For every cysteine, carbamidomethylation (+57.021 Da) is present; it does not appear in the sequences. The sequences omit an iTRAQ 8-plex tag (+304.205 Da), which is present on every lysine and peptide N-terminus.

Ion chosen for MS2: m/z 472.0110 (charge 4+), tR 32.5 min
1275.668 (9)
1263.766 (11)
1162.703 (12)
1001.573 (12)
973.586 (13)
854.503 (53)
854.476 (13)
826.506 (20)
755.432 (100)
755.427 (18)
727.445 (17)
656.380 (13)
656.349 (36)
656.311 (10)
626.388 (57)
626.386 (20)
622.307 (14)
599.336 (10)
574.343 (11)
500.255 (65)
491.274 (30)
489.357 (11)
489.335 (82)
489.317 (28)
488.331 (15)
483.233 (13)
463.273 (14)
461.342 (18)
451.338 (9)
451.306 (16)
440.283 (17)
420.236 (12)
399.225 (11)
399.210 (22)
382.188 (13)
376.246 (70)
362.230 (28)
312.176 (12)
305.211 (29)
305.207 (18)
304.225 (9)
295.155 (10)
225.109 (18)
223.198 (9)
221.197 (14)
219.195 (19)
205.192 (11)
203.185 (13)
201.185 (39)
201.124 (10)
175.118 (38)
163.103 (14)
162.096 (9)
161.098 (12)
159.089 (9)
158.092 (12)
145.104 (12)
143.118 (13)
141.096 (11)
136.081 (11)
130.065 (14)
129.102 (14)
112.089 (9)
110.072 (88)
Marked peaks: [(110.07, "Imm-H"), (158.09, "y1-17"), (175.12, "y1"), (201.12, "internal VT"), (295.16, "y2-17"), (305.21, "tag ion"), (312.18, "y2"), (376.25, "b1"), (382.19, "y3-17"), (399.21, "y3"), (461.34, "a2"), (483.23, "y4-17"), (489.34, "b2"), (500.26, "y4"), (599.34, "y5"), (626.39, "b3"), (656.35, "y6"), (727.45, "a4"), (755.43, "y7"), (755.43, "b4"), (826.51, "a5"), (854.50, "b5"), (1001.57, "b6")]
Hits:
1. AIHEVFEVGVTSHR: high, 99%
Molecular formula: C77[13C]7H133N24[15N]O24
Intensity explained: 58%
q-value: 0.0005
Source protein: Ras-related GTP-binding protein (RRAGC, A0ABI8A572)
Location: 362-375
Measured neutral mass: 1884.015 Da
Order taken from the database: none

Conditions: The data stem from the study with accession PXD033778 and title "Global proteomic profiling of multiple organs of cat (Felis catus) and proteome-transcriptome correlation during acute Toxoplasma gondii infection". Sample origin: Felis catus. Sample conditions: time: 7 days post-infection. Protease: trypsin. These spectra were measured on TripleTOF 5600.